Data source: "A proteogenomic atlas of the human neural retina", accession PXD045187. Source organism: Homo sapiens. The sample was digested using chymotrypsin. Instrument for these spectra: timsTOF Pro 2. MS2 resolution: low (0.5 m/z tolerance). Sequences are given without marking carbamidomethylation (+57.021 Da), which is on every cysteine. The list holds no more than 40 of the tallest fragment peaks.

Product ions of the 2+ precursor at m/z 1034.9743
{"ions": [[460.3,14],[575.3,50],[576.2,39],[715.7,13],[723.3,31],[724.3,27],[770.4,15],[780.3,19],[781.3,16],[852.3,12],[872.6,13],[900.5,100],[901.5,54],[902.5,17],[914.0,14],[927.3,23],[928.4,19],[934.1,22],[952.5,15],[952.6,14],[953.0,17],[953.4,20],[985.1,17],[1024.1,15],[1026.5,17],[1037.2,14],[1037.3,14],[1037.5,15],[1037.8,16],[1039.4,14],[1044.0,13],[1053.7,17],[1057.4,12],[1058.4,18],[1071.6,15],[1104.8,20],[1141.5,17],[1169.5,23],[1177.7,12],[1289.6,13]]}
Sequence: AMEDEFGFEIPDIDAEKL
Estimated confidence: very likely
Precursor error: -0.3 ppm | Bonds covered: 7 of 17 | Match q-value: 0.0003 | Source protein: Acyl carrier protein, mitochondrial (NDUFAB1, O14561) | Protein positions: 121-138 | Taxon: Homo sapiens | Precursor neutral mass: 2067.934 Da | Termini: one end was not made by the enzyme
Assignments:
- 900.5: y8
- 901.5: y8 M+1
- 575.3: y5
- 723.3: b6
- 927.3: b8
- 1169.5: b10
- 934.1: y16(2+)
- 780.3: b7
- 1141.5: a10
- 460.3: y4
- 1289.6: y11